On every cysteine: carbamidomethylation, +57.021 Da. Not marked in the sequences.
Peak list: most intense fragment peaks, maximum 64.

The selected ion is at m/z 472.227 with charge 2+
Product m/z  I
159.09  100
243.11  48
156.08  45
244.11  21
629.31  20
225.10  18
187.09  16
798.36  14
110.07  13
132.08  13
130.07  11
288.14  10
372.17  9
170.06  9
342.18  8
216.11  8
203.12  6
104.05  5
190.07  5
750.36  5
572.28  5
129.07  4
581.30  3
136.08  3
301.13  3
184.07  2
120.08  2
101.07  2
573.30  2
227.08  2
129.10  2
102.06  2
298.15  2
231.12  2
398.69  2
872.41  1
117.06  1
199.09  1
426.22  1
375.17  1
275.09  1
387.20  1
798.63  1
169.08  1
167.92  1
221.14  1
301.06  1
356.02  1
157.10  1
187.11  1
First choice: AGWGVMVSH
How sure: very high, 99%
Alternative assignments: nothing close
Elemental formula: C42H62N12O11S; Intensity explained: 75%; Cleavage: one end was not made by the enzyme; Stretches of unproven order: V5-M6
What each peak is:
y1	156.08
y2	243.11
y3	342.18
y5	572.28
y6	629.31
y8	872.41
b2	129.07
b4	372.17
y2-H2O	225.10
a2	101.07
internal-GV-CO	129.10
internal-GV	157.10
internal-VM-CO	203.12
internal-GW-CO	216.11
internal-VM	231.12
internal-GW	244.11
internal-GVM	288.14
internal-GWG	301.13
immonium M	104.05
immonium H	110.07
immonium W	159.09

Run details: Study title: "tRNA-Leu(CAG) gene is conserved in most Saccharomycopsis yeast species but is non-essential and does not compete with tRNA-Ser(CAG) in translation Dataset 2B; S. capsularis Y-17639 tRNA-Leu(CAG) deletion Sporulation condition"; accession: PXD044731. Organism(s): Saccharomycopsis capsularis. Experimental condition: strain: NRRL Y-17639; genotype: tRNA-Leu(CAG) deletion; material: cells; treatment: sporulation condition; medium: YM agar; time: 24 days at 25 °C. Digestion of the proteins employed trypsin. These spectra were measured on Q Exactive. These are deconvoluted peaks, so an ion of higher charge, the precursor included, can appear at its 1+ m/z.